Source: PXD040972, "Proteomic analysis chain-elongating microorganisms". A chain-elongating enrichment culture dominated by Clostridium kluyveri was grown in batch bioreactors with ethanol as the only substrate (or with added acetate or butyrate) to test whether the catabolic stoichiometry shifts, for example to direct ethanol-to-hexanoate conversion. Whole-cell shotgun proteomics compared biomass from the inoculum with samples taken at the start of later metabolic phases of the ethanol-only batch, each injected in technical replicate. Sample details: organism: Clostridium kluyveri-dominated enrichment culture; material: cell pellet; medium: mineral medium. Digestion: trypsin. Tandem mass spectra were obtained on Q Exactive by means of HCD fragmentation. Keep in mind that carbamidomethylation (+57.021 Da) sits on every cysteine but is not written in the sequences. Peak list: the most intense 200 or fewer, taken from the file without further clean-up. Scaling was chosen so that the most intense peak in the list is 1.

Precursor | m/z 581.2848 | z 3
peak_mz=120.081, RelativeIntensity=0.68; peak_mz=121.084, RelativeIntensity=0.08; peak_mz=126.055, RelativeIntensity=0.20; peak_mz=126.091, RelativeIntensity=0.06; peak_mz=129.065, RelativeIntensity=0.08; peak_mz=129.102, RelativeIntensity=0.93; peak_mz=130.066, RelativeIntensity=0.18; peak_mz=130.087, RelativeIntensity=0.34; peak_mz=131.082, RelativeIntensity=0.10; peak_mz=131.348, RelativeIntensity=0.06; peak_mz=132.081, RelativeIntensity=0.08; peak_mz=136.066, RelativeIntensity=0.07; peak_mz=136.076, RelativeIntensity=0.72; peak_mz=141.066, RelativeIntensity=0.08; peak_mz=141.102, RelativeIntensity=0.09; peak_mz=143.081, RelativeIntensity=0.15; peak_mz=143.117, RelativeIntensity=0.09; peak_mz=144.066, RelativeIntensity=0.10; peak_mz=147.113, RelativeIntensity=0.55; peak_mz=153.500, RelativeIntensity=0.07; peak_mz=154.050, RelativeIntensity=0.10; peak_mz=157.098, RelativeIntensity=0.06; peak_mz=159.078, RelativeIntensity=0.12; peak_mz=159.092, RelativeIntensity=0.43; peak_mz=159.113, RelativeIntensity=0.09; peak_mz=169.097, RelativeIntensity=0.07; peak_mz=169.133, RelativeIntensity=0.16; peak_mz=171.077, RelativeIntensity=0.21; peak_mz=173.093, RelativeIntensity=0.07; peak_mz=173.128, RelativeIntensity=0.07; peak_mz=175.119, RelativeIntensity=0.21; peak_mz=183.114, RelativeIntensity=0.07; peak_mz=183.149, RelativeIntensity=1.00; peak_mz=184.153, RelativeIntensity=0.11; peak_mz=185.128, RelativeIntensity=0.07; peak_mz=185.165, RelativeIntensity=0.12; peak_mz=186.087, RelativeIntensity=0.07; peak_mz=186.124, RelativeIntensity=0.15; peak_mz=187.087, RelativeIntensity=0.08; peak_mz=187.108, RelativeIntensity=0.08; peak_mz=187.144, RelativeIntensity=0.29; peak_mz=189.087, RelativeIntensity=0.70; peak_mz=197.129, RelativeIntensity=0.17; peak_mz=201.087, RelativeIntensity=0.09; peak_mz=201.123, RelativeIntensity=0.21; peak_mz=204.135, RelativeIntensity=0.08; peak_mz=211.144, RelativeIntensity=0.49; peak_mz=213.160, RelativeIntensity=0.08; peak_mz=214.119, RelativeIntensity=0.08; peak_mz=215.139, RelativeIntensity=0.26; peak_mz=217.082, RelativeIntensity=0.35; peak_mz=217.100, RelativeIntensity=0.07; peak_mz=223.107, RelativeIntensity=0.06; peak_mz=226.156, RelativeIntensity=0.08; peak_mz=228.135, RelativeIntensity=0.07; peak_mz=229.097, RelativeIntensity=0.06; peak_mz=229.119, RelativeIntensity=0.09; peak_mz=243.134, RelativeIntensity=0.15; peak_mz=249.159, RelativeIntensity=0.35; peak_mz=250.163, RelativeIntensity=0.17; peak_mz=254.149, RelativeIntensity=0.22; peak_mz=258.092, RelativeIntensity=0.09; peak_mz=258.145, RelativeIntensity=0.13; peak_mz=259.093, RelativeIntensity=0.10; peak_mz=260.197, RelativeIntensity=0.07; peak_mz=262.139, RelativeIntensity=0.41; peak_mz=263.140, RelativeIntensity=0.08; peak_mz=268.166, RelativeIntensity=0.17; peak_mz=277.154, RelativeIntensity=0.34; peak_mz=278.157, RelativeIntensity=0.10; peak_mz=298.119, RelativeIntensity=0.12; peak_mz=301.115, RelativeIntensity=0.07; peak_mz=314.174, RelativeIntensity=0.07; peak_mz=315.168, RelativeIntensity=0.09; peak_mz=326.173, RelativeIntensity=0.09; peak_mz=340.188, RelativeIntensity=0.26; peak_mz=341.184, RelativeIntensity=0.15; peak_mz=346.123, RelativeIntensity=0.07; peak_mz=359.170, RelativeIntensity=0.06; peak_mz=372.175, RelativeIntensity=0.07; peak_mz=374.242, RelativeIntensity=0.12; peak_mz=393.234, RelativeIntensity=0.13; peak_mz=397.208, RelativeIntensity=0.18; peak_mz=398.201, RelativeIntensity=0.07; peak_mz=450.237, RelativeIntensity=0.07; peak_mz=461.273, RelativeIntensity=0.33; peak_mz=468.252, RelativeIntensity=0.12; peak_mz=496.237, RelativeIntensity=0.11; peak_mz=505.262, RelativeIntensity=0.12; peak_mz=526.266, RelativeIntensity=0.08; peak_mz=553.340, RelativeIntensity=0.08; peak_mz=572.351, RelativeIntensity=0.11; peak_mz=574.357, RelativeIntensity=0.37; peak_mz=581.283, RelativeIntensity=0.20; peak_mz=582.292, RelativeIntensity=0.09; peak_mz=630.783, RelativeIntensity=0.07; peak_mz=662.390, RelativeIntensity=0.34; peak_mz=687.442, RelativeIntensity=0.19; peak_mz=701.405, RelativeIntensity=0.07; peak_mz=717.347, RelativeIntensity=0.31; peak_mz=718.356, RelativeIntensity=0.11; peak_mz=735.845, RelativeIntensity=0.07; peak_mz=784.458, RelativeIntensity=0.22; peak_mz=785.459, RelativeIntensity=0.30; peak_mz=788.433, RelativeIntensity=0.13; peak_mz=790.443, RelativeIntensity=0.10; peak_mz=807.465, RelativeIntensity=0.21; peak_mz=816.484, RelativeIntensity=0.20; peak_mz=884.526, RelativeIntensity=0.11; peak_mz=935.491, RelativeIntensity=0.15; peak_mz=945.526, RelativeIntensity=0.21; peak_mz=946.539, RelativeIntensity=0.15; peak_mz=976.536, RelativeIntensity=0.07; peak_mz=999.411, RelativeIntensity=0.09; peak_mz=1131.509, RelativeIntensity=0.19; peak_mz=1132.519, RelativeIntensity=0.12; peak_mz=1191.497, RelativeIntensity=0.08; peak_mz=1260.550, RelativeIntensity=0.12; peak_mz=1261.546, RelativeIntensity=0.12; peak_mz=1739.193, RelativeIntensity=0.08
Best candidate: ASIPIEWNNPDKDDK (very high)
Chemical formula: C76H116N20O27
Monoisotopic mass: 1740.8319 Da
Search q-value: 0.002
Observed mass: 1740.833 Da
Order not shown by the fragments: A1-S2, P4-I5, W7-N9, P10-D11
Peak annotations: 129.102: y1-H2O, 130.087: y1-NH3, 131.082: a2, 141.066: b2-H2O, 147.113: y1, 159.078: b2, 159.092: immonium W, 189.087: y3²⁺, 254.149: b3-H2O, 262.139: y2, 263.140: y2 isotope, 340.188: int(PIE), 341.184: int(PDK), 359.170: y6²⁺, 505.262: y4, 526.266: int(PIEW), 581.283: p³⁺, 630.783: y10²⁺, 717.347: y6, 718.356: y6 isotope, 735.845: y12²⁺, 1131.509: y9, 1132.519: y9 isotope, 1260.550: y10, 1261.546: y10 isotope